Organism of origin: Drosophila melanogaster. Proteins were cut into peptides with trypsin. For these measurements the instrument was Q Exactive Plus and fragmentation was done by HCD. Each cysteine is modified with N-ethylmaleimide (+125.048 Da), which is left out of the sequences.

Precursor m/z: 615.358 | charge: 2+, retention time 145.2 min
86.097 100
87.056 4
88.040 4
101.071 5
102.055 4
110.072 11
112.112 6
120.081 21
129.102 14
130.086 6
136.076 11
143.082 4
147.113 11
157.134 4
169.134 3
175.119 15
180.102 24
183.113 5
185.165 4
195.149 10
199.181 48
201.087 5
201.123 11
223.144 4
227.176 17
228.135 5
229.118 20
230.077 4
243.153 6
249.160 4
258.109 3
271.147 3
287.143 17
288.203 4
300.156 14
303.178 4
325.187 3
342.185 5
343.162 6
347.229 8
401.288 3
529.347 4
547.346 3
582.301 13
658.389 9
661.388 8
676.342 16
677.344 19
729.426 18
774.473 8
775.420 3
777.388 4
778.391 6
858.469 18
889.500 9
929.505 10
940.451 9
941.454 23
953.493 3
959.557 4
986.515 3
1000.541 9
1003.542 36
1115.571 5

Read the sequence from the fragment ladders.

The uncharged mass of the precursor at m/z 615.358 (2+) is 1228.701 Da.

y series | from C-terminus | start H2O + H+ (19.018):
y1 147.113: +128.095 = K
y3 347.229: +200.116 = possibly L/I + S, or T + V
y5 547.346: +200.117 = possibly L/I + S, or T + V
y6 661.388: +114.042 = N
y7 774.473: +113.085 = L/I
y8 889.500: +115.027 = D
y9 1003.542: +114.042 = N
From the last y ion to the whole peptide (MH+): 226.17 = a gap consistent with L/I + L/I

Together the steps give {226.17}NDLN{200.117}{200.116}K, with each open stretch written as its mass. I and L are not distinguished.

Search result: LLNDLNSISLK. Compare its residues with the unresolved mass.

Gap 226.17 -> LL (226.168)
Gap 200.117 -> SI (200.116)
Gap 200.116 -> SL (200.116)
Peptide mass: 1228.703 Da (calculated).

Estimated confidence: almost certain
Identified fragments:
- y1, 147.11
- y3, 347.23
- y5, 547.35
- y6, 661.39
- y7, 774.47
- y8, 889.50
- y9, 1003.54
- b2, 227.18
- y1-H2O, 129.10
- y1-NH3, 130.09
- y9-NH3, 986.52
- b9-NH3, 953.49
- a2, 199.18
- internal LND, 343.16
- imm(L/I), 86.10
- imm(N), 87.06
- imm(D), 88.04